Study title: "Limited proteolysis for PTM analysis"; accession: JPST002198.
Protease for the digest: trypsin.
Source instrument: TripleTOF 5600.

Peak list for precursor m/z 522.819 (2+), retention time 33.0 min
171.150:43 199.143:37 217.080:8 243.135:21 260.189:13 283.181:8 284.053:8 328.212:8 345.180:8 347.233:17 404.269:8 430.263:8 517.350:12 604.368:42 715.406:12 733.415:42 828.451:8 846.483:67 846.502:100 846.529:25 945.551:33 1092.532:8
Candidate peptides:
* VVLESLGSIK - secure
PTMs: none
Formula: C47H85N11O15
Calculated mass: 1043.6227 Da
Matched intensity: 66%
Species: Escherichia coli
Precursor neutral mass: 1043.623 Da
Ion assignments: 846.502 [y8]; 171.150 [a2]; 733.415 [y7]; 604.368 [y6]; 199.143 [b2]; 945.551 [y9]; 243.135 [int. LE]; 347.233 [y3]; 715.406 [y7-H2O]; 345.180 [int. SLGS]